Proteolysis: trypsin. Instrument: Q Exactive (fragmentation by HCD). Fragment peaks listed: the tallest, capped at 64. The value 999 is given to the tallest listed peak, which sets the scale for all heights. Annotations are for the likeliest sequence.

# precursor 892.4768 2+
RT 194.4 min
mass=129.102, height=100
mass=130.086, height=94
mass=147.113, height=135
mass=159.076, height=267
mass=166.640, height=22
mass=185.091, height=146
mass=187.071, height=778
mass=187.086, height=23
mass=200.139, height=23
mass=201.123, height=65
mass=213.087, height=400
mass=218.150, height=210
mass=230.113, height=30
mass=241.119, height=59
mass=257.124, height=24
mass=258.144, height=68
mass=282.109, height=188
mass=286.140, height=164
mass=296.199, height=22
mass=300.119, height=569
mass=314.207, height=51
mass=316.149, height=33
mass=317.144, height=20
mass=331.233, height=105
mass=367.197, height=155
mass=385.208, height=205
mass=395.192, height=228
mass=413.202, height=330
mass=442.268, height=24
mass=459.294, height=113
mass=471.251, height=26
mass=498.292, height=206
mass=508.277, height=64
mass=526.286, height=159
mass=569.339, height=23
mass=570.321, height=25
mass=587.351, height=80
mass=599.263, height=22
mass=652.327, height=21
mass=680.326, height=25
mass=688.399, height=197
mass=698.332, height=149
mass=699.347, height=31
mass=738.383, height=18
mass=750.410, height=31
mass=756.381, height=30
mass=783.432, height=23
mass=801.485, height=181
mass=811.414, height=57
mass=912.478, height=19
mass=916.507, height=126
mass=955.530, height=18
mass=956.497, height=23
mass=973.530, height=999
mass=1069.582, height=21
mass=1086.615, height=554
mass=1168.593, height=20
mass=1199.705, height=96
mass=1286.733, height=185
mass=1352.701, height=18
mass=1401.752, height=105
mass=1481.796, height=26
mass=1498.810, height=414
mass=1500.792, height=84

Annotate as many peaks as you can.
y1 147.11, y2 218.15, y3 331.23, y4 459.29, y5 587.35, y6 688.40, y7 801.49, y8 916.51, y9 973.53, y10 1086.62, y11 1199.71, y12 1286.73, y13 1401.75, y14 1498.81, b2 187.07, b3 286.14, b7 698.33, b8 811.41, y1-H2O 129.10, y1-NH3 130.09, y2-H2O 200.14, y2-NH3 201.12, y3-NH3 314.21, y4-NH3 442.27, y5-NH3 570.32, y9-H2O 955.53, y9-NH3 956.50, y10-NH3 1069.58, y14-NH3 1481.80, b7-H2O 680.33, a2 159.08, a3 258.14, int(PD-CO) 185.09, int(PD) 213.09, int(TQ) 230.11, int(QQ) 257.12, int(PDS-H2O) 282.11, int(PDS) 300.12, int(DSL) 316.15, int(PDSL) 413.20, int(PDSLL) 526.29

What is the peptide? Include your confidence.
DAVPDSLLGDLTQQLAK
Reliability: 0.99

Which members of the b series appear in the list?
b2, b3, b7 and b8.

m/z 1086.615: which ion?
m/z 1086.615, ion y10, the last 10 residues (LGDLTQQLAK), charge 1+.

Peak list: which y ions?
y1, y2, y3, y4, y5, y6, y7, y8, y9, y10, y11, y12, y13 and y14.

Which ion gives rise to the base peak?
The ion at m/z 973.530 is y9, corresponding to the last 9 residues (GDLTQQLAK), charge 1+.